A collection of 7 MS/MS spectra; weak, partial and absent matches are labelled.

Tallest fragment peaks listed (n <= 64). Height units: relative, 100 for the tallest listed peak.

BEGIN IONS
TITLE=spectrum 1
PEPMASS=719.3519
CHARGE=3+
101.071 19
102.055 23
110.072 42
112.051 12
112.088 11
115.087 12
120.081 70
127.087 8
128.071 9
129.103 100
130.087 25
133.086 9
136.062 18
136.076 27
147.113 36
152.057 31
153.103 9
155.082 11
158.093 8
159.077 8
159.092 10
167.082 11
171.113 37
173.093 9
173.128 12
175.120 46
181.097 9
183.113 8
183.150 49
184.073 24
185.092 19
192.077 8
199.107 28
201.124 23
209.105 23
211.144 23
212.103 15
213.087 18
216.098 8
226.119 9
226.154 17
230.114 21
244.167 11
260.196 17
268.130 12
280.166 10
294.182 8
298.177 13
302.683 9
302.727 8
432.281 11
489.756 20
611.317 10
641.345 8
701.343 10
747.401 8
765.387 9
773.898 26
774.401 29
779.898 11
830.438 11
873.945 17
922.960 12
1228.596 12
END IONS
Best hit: TPLSAASVRS[Phospho]PFDWETALK
P(correct): 0.70
Not ruled out: TPLSAAS[Phospho]VRSPFDWETALK (0.10); TPLS[Phospho]AASVRSPFDWETALK (0.10)
Positional isomers that this scan does not fully resolve.
Organism: Neurospora crassa
What each peak is (first sequence):
y1-H2O 129.10
F immonium 120.08
a2 171.11
y1 147.11
b2 199.11
y1-NH3 130.09
E immonium 102.06
int. SAA 230.11
y2 260.20
y16-H3PO4^2 873.95
int. SAA-H2O 212.10
int. PLS 298.18
y4 432.28
R-NH3 immonium 112.09
W immonium 159.09
int. PLS-H2O 280.17
b2-H2O 181.10
y6 747.40
b3-H2O 294.18

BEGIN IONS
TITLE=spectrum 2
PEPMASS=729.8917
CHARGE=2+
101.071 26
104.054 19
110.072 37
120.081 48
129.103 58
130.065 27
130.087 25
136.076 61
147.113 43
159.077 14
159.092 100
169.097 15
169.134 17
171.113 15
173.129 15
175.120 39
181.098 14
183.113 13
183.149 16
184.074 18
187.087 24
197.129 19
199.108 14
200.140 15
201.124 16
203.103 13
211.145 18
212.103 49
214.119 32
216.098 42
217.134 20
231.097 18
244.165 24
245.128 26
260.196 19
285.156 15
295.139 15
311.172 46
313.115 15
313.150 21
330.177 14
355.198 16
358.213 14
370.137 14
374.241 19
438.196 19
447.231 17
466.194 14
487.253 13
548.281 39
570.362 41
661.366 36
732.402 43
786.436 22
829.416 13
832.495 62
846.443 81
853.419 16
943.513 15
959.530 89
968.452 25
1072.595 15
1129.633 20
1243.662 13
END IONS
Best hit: TNNGLLNALTGNTR
P(correct): 0.90
Precursor mass error: +7.0 ppm; Organism: Neurospora crassa; Stretches of unproven order: T1-N2, G11-T13
What each peak is:
y9 959.53
y8 846.44
y7 732.40
b2 216.10
y1 175.12
y5 548.28
y6 661.37
y11 1129.63
y4 447.23
y10 1072.60
int. NGL 285.16
b3-NH3 313.12
b4-NH3 370.14
y8-NH3 829.42
y12 1243.66

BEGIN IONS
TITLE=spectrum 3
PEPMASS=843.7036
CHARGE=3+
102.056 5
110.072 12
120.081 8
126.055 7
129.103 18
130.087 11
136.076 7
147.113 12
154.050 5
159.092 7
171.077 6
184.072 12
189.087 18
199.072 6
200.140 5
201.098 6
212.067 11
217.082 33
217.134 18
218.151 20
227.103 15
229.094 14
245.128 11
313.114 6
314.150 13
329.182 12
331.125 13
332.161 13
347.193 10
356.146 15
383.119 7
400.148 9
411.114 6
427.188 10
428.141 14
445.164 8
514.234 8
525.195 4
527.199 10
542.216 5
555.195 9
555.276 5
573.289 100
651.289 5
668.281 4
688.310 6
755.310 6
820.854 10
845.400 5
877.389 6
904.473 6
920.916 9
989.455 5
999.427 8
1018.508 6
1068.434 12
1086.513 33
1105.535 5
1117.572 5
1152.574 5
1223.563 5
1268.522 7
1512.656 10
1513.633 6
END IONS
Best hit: SENNPFSIGAEC[Carbamidomethyl]HPAMVDPEEAK
P(correct): 0.99
Precursor mass error: -2.3 ppm; Organism: Neurospora crassa; Stretches of unproven order: S1-E2, G9-A10, E11-C12, A15-V17, P19-E20
What each peak is:
y5 573.29
y10 1086.51
b2 217.08
y2 218.15
int. PF-CO 217.13
a2 189.09
y1-H2O 129.10
int. PEE 356.15
int. PE 227.10
int. NN 229.09
b4-NH3 428.14
int. PFS-H2O 314.15
int. PFS 332.16
b3 331.13
y1 147.11
y3-H2O 329.18
H immonium 110.07
int. PF 245.13
y1-NH3 130.09
y3 347.19
y13 1512.66
y15^2 820.85
y17^2 920.92
int. PAMVD 514.23
b4 445.16
F immonium 120.08
y6 688.31
b2-H2O 199.07
y16^2 877.39
b3-H2O 313.11
int. NN-CO 201.10
y2-H2O 200.14
y5-H2O 555.28
E immonium 102.06
b5 542.22
y11 1223.56
y9 989.46
b5-NH3 525.20

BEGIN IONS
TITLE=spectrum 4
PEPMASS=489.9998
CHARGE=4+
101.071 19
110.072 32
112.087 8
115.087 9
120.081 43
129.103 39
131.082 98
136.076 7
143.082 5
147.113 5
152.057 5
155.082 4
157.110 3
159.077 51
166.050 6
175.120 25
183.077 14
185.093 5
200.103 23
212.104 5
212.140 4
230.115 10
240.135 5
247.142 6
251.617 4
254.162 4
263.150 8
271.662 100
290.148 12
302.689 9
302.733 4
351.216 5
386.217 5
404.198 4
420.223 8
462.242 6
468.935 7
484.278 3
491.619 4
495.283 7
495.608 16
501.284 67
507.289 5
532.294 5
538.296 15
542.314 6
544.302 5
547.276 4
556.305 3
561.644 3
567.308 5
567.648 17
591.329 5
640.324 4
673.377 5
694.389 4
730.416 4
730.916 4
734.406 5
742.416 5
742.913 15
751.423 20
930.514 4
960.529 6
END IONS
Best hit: SAAQPPRPSS[Phospho]KLDNRPR
P(correct): 0.75
Not ruled out: SAAQPPRPS[Phospho]SKLDNRPR (0.10)
Positional isomers that this scan does not fully resolve.
Organism: Neurospora crassa
What each peak is (first sequence):
y4^2 271.66
a2 131.08
b2 159.08
y1 175.12
y13-H3PO4^2 751.42
Q immonium 101.07
b3 230.12
y4-NH3^2 263.15
R-NH3 immonium 112.09
y4 542.31
b3-H2O 212.10
int. PPR 351.22
y5-NH3 640.32
y2-H2O 254.16
y1-H2O 157.11
y8-H3PO4^2 484.28

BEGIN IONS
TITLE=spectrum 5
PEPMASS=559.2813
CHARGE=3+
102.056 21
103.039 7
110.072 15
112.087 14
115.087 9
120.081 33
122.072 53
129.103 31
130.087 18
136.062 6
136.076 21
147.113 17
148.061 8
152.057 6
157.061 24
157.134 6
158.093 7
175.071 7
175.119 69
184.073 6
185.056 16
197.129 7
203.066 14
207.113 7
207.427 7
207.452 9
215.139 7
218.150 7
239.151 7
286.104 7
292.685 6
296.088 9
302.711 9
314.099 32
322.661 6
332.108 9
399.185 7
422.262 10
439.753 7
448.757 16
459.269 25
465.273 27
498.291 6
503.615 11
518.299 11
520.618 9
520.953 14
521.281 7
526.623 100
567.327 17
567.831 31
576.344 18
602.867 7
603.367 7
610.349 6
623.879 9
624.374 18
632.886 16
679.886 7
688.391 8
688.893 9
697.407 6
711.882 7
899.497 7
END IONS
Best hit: S[Phospho]DEIVRPQSGPVRR
P(correct): 0.75
Not ruled out: SDEIVRPQS[Phospho]GPVRR (0.15)
Positional isomers that this scan does not fully resolve.
Organism: Neurospora crassa
What each peak is (first sequence):
precursor-H3PO4^3 526.62
y1 175.12
b3-H3PO4 314.10
y10-NH3^2 567.83
y12^3 465.27
E immonium 102.06
y10^2 576.34
y11-NH3^2 624.37
y8^2 448.76
y11^2 632.89
b2-H3PO4 185.06
R-NH3 immonium 112.09
y9-NH3^2 518.30
y13^3 503.62
y11^3 422.26
y11-H2O^2 623.88
y12-NH3^2 688.89
int. PV 197.13
y1-NH3 158.09
y8-H2O^2 439.75
y5^2 292.69
y12^2 697.41

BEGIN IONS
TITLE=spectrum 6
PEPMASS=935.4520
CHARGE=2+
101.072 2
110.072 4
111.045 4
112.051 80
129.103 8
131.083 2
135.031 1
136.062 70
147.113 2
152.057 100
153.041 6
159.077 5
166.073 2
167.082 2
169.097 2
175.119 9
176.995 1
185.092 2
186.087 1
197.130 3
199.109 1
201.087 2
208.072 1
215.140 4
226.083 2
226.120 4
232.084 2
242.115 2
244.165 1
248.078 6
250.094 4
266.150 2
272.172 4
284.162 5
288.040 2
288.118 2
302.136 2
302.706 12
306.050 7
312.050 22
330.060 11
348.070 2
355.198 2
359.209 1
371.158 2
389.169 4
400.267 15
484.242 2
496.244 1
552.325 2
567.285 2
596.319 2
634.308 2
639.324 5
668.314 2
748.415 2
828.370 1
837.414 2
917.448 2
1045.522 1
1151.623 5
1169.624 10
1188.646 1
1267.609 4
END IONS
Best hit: LTSAETPAGSTSVST[Phospho]PKR
P(correct): 0.65
Not ruled out: LTSAETPAGSTSVS[Phospho]TPKR (0.15); anything else (0.20)
Positional isomers that this scan does not fully resolve.
Organism: Neurospora crassa
What each peak is (first sequence):
y3 400.27
y12-H3PO4 1169.62
y1 175.12
b3-H2O 284.16
b2 215.14
y12 1267.61
b2-H2O 197.13
b4-H2O 355.20
y12^2 634.31
b5-H2O 484.24
y5 668.31

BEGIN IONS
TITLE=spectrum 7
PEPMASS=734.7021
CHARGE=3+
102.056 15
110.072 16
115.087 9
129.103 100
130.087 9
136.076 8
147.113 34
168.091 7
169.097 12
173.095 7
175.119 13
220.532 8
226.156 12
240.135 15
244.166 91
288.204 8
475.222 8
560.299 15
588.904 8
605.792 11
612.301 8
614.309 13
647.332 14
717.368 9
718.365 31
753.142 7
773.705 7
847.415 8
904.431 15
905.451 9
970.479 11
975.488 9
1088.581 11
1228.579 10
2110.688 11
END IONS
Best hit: KEIERLEAEEAGEASGSATPK
P(correct): 0.90
Precursor mass error: +1.5 ppm; Organism: Neurospora crassa; Stretches of unproven order: K1-E10, G16-T19
What each peak is:
y1-H2O 129.10
y2 244.17
y1 147.11
y8 718.37
b2-H2O 240.14
y10 904.43
y6 560.30
y7 647.33
b10^2 614.31
b10-NH3^2 605.79
y1-NH3 130.09
y11 975.49
y9 847.42

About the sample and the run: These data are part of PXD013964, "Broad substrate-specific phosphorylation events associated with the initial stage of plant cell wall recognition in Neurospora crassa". Sample from Neurospora crassa. Protein digestion was performed with trypsin. What were the spectra measured on? Q Exactive.